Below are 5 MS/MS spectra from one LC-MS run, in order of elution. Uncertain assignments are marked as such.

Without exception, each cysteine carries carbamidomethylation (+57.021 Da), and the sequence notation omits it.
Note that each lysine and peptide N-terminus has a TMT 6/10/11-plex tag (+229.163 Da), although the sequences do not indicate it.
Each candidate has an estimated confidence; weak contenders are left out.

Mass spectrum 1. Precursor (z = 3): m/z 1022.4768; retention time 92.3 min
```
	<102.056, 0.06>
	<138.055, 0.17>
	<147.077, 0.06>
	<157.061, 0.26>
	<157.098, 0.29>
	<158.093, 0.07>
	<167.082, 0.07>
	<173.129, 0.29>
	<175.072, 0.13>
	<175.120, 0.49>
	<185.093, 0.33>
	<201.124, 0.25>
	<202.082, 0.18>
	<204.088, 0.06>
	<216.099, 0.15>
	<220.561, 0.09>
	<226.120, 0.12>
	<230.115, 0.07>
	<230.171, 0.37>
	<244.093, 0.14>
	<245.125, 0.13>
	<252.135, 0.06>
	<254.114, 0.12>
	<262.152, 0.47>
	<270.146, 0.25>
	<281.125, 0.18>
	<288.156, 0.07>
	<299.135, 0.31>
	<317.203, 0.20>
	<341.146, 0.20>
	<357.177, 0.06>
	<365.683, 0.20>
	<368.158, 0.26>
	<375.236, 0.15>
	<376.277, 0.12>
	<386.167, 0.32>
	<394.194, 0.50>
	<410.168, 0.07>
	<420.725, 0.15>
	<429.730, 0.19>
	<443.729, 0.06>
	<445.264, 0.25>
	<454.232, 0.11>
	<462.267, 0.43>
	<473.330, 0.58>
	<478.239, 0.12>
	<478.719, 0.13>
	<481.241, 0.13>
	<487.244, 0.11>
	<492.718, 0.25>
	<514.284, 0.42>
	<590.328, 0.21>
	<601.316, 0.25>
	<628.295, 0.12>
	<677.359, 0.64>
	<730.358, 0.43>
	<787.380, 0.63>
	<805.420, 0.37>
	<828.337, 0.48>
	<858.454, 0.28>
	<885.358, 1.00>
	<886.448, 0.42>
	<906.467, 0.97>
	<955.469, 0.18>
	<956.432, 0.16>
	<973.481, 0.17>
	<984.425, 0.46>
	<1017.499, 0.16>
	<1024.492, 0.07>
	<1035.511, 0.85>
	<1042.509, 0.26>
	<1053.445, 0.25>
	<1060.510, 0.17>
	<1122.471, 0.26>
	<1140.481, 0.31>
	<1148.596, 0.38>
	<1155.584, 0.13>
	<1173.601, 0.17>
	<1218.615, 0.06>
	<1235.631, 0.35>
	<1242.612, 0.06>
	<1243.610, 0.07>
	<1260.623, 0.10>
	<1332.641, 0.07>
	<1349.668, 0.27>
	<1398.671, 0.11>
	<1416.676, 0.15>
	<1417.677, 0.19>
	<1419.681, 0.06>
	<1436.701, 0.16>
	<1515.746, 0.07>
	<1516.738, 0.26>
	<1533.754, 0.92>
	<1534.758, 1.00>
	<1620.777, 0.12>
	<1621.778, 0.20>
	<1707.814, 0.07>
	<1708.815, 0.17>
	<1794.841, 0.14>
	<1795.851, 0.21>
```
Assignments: E immonium at 102.056, internal SS-CO at 147.077, internal SS-H2O at 157.061, internal GV at 157.098, y1-NH3 at 158.093, internal SP-H2O at 167.082, internal SL-CO at 173.129, internal SS at 175.072, y1 at 175.120, internal SP at 185.093, internal SL at 201.124, internal SN at 202.082, internal QS at 216.099, internal TQ at 230.115, whole tag at 230.171, y2-NH3 at 245.125, y2 at 262.152, internal SSL-H2O at 270.146, internal PSN-H2O at 281.125, internal SSL at 288.156, internal PSN at 299.135, b1 at 317.203, y3 at 375.236, internal SPSN at 386.167, b2 at 445.264, y4 at 462.267, b3-H3PO4 at 514.284, y5 at 590.328, b4-H3PO4 at 601.316, internal PSNSLE at 628.295, y6 at 677.359, b5-H3PO4 at 730.358, b6-H3PO4 at 787.380, y7 at 805.420, b5 at 828.337, b6 at 885.358, b7-H3PO4 at 886.448, y8 at 906.467, a7 at 956.432, b8-H3PO4 at 973.481, b7 at 984.425, y9-H2O at 1017.499, y9 at 1035.511, b8-H2O at 1053.445, b9-H3PO4 at 1060.510, b9-H2O at 1140.481, y10 at 1148.596, b10-H3PO4 at 1173.601, y11 at 1235.631, b11-H3PO4 at 1260.623, y12-NH3 at 1332.641, y12 at 1349.668, y13-NH3 at 1419.681, y13 at 1436.701, y14-H2O at 1515.746, y14-NH3 at 1516.738, y14 at 1533.754, y14 isotope at 1534.758, y15 at 1620.777, y15 isotope at 1621.778, y16 at 1707.814, y17 at 1794.841, y17 isotope at 1795.851
Hits: {"SQS[Phospho]SEGVSSLSSSPSNSLETQSQSLSR": "fairly high, 85%", "SQSS[Phospho]EGVSSLSSSPSNSLETQSQSLSR": "very low, 15%"}
The fragments leave the site open.
Molecular formula: C116[13C]4H203N35[15N]O55P
Calculated mass: 3064.4037 Da
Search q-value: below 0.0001
Order taken from the database: S3-E5, S8-L10

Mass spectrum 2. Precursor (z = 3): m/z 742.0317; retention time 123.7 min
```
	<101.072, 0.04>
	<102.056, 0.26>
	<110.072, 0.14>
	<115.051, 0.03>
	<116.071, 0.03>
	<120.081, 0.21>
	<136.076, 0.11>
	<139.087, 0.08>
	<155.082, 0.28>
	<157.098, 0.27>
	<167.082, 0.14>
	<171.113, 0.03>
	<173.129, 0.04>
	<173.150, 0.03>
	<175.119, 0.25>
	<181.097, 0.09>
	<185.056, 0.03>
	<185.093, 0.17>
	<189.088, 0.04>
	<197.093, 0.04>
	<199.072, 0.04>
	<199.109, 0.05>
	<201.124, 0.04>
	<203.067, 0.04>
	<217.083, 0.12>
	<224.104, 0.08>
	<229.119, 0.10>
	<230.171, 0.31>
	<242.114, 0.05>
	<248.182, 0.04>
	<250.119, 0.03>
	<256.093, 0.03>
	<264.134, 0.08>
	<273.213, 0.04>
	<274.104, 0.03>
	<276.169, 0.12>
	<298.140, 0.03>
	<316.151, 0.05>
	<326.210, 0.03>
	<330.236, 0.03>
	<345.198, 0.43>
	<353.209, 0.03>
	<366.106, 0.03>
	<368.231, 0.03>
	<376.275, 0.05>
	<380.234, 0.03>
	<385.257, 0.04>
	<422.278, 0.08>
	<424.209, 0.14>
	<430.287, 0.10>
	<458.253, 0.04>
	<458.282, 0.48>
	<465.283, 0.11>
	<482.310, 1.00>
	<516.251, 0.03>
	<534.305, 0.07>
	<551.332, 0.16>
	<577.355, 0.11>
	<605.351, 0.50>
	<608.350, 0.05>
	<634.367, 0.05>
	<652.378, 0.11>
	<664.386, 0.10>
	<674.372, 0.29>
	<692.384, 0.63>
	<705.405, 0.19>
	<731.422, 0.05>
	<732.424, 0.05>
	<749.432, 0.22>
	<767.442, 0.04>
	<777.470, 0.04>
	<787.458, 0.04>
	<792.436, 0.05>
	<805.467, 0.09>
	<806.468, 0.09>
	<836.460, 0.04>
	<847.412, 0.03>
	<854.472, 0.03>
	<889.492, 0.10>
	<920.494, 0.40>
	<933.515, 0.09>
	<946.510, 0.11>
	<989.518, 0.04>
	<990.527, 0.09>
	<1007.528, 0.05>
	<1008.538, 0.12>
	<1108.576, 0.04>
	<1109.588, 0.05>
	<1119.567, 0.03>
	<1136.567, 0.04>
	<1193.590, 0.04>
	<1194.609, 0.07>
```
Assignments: E immonium at 102.056, F immonium at 120.081, internal GP at 155.082, internal PS-CO at 157.098, internal PS-H2O at 167.082, internal PT-CO at 171.113, internal SL-CO at 173.129, y1 at 175.119, internal PT-H2O at 181.097, internal DS-H2O at 185.056, internal PS at 185.093, internal SE-CO at 189.088, internal SE-H2O at 199.072, internal PT at 199.109, internal SL at 201.124, internal DS at 203.067, internal SE at 217.083, internal GPS-H2O at 224.104, internal LD at 229.119, whole tag at 230.171, internal GPS at 242.114, internal SEG-H2O at 256.093, internal SEG at 274.104, y5-H3PO4++ at 276.169, y5-H2O++ at 316.151, b1 at 345.198, internal PTS[Phospho] at 366.106, y3-NH3 at 368.231, y3 at 385.257, y7++ at 424.209, a2 at 430.287, b2 at 458.282, y4-NH3 at 465.283, y4 at 482.310, y9++ at 516.251, y5-H3PO4 at 551.332, a3 at 577.355, b3 at 605.351, y6-H3PO4 at 652.378, a4 at 664.386, b4-H2O at 674.372, b4 at 692.384, y7-H3PO4 at 749.432, a5 at 777.470, b5-H2O at 787.458, b5 at 805.467, b5 isotope at 806.468, y8-H3PO4 at 836.460, y7 at 847.412, b6 at 920.494, y9-H3PO4 at 933.515, b7-H2O at 989.518, b7 at 1007.528, a8 at 1108.576, a8 isotope at 1109.588, b8 at 1136.567, b9 at 1193.590
Hits: {"DLFSLDSEGPSPTS[Phospho]PPLR": "high, 98%"}
Molecular formula: C92[13C]4H152N22[15N]O35P
Calculated mass: 2223.0663 Da
Organism: Mus musculus
Order taken from the database: P10-S11, P12-S14, P16-L17

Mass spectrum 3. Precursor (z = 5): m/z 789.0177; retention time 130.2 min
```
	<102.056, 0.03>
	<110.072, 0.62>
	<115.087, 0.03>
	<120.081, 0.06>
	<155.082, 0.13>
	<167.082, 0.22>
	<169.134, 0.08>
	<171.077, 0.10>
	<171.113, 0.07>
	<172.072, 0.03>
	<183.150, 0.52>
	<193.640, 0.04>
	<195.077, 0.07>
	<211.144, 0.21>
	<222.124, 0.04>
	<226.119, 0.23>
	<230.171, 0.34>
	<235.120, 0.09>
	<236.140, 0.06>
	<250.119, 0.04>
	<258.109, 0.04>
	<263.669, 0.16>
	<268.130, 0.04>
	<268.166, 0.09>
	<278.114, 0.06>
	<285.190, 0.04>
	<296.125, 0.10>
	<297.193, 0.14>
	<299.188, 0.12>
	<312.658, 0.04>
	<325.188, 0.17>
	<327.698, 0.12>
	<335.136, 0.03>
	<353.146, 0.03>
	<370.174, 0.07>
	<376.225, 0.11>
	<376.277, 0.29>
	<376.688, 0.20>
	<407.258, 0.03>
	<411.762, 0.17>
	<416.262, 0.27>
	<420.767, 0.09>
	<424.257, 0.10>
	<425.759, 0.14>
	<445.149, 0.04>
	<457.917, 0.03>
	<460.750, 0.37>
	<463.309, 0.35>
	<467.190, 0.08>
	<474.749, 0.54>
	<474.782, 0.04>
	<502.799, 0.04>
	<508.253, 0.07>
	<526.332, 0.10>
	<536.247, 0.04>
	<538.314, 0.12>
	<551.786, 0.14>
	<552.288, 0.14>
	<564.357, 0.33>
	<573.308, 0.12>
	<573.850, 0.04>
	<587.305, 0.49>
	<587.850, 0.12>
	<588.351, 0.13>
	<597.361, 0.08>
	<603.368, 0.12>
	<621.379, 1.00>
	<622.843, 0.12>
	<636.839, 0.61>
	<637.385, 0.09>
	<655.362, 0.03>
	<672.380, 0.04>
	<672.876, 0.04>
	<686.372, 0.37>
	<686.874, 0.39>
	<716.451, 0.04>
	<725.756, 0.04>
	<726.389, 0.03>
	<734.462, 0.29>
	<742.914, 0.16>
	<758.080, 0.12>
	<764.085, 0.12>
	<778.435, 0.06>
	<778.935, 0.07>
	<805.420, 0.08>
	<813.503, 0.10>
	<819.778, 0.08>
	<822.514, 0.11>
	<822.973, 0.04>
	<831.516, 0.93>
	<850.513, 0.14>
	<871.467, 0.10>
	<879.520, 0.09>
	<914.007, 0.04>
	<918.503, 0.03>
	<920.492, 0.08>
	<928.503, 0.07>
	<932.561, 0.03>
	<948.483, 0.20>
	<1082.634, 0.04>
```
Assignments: E immonium at 102.056, H immonium at 110.072, internal GP at 155.082, internal AV at 171.113, internal GN at 172.072, internal LP-CO at 183.150, b1++ at 193.640, internal LP at 211.144, internal AGP at 226.119, whole tag at 230.171, internal HP at 235.120, internal AEG at 258.109, b3-H3PO4++ at 263.669, internal PLG at 268.166, b4-H3PO4++ at 299.188, b3++ at 312.658, internal AGPV at 325.188, b5-H3PO4++ at 327.698, internal PTGN at 370.174, b6-H3PO4++ at 376.225, y1 at 376.277, b5++ at 376.688, y6-H2O++ at 407.258, y6++ at 416.262, internal PGAVV at 424.257, b7-H3PO4++ at 425.759, y2 at 463.309, b7++ at 474.749, b9-H3PO4++ at 502.799, b3-H3PO4 at 526.332, b10-H3PO4++ at 538.314, b9++ at 551.786, b9++ isotope at 552.288, y3 at 564.357, b10++ at 587.305, b11-H3PO4++ at 587.850, b11-H3PO4++ isotope at 588.351, y4-H2O at 603.368, y4 at 621.379, b11++ at 636.839, b12-H3PO4++ at 637.385, b12++ at 686.372, b12++ isotope at 686.874, y5-H2O at 716.451, y5 at 734.462, b13++ at 742.914, b14++ at 778.435, b14++ isotope at 778.935, y6-H2O at 813.503, y6 at 831.516, b7-H3PO4 at 850.513, b16++ at 871.467, a7 at 920.492, y7 at 932.561, b7 at 948.483
Hits: {"RAS[Phospho]AGPVPGAVVIAEGLHPSLPS[Phospho]PTGNSTPLGTSK": "very low, 35%", "RAS[Phospho]AGPVPGAVVIAEGLHPSLPSPTGNS[Phospho]TPLGTSK": "very low, 25%", "RAS[Phospho]AGPVPGAVVIAEGLHPS[Phospho]LPSPTGNSTPLGTSK": "very low, 20%", "RAS[Phospho]AGPVPGAVVIAEGLHPSLPSPTGNST[Phospho]PLGTSK": "very low, 10%"}
The fragments leave the site open.
Organism: Mus musculus

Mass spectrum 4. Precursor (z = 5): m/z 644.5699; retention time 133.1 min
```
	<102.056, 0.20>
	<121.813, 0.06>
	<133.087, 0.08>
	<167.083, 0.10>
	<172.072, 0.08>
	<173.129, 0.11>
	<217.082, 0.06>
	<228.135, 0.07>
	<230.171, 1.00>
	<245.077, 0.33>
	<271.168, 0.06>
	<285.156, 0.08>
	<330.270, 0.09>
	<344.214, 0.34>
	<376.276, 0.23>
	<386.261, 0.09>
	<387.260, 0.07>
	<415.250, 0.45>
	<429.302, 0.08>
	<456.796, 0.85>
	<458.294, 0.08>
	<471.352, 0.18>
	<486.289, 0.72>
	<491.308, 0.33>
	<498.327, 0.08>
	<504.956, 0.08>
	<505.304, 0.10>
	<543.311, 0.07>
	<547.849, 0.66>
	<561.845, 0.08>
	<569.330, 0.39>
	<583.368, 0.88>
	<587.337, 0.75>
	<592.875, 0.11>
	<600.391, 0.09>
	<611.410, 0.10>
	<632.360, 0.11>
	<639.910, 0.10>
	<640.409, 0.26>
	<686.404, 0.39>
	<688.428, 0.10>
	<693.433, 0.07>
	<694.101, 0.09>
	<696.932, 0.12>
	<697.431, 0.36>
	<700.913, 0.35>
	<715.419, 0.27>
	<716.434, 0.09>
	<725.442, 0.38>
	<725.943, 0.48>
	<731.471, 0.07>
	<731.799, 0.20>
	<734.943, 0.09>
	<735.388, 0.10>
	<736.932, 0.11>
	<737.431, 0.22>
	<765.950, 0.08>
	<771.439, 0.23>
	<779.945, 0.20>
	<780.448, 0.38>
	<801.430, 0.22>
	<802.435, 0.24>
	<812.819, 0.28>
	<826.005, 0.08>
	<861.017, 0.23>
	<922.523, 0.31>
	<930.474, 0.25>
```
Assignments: E immonium at 102.056, internal GN at 172.072, internal DE-CO at 217.082, internal NI at 228.135, whole tag at 230.171, internal DE at 245.077, internal IGN at 285.156, b1 at 344.214, y1 at 376.276, a2 at 387.260, b2 at 415.250, internal KA at 429.302, y6++ at 456.796, a3 at 458.294, internal LK at 471.352, b3 at 486.289, y7-H3PO4++ at 491.308, y8-H3PO4++ at 547.849, b4-H2O at 569.330, y9-H3PO4++ at 583.368, b4 at 587.337, internal ELK at 600.391, y9++ at 632.360, y10-H3PO4++ at 639.910, b5 at 686.404, y11-H3PO4++ at 696.932, b9++ at 700.913, internal DELK at 715.419, y12-H3PO4++ at 725.442, y12-H3PO4++ isotope at 725.943, b11-NH3++ at 771.439, b11++ at 779.945, b11++ isotope at 780.448, b6 at 801.430, y15-H3PO4++ at 861.017, b7 at 930.474
Hits: {"NAATVDELKASIGNIALS[Phospho]PSPVRK": "fairly high, 95%"}
Molecular formula: C130[13C]12H244N34[15N]3O44P
Calculated mass: 3217.8044 Da
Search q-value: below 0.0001
Organism: Mus musculus
Order taken from the database: L8-K9, A10-S11, I12-I15, A16-S18, P19-R23

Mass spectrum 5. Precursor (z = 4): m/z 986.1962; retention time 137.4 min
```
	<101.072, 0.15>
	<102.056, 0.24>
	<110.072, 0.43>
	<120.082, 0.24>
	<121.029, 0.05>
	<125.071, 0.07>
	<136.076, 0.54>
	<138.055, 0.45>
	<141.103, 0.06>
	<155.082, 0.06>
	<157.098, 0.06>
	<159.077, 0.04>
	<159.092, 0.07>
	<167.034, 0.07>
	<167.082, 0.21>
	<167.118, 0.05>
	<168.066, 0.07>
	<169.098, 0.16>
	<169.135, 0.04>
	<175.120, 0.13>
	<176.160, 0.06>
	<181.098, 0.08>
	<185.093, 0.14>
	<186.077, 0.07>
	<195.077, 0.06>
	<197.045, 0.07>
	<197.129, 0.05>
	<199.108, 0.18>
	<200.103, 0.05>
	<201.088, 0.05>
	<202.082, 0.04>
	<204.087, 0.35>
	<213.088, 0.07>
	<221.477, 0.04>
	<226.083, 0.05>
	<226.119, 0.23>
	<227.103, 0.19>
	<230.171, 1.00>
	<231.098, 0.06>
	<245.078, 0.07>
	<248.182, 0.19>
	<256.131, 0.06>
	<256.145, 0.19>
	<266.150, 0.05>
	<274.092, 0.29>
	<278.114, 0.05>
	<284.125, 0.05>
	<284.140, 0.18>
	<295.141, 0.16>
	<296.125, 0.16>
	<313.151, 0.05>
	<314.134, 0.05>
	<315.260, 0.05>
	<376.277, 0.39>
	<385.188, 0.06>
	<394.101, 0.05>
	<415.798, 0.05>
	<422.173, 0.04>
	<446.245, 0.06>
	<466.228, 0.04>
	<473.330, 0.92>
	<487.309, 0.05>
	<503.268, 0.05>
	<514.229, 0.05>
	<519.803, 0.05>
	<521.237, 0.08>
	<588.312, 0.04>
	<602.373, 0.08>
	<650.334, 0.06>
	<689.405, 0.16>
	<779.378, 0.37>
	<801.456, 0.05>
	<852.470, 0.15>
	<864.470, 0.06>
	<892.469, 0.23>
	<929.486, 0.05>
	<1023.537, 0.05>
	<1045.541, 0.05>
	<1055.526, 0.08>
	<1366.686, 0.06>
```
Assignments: Q immonium at 101.072, E immonium at 102.056, F immonium at 120.082, Y immonium at 136.076, W immonium at 159.092, whole tag at 230.171, internal SPQ-H2O at 295.141, internal PES-H2O at 296.125, internal SPQ at 313.151, internal PES at 314.134, y1 at 376.277, internal PWT at 385.188, internal S[Phospho]PE at 394.101, b2 at 446.245, y2 at 473.330, b3 at 503.268, internal PWTE at 514.229, y3 at 602.373, b4 at 650.334, y4 at 689.405, b5 at 779.378, y5 at 852.470, a6 at 864.470, b6 at 892.469, b7 at 1055.526
Hits: {"SEGFELYNNSAQNGS[Phospho]PESPQMPWTEYSEPK": "very low, 35%", "SEGFELYNNSAQNGSPES[Phospho]PQMPWTEYSEPK": "very low, 30%", "SEGFELYNNS[Phospho]AQNGSPESPQMPWTEYSEPK": "very low, 15%"}
The fragments leave the site open.

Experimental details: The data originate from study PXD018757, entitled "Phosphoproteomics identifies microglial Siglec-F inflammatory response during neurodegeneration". Species: Mus musculus. Recorded for this sample: method: TMT labelled, phosphopeptide enrichment, LC-MS/MS. Proteolytic enzyme: trypsin. Ions fragmented via HCD.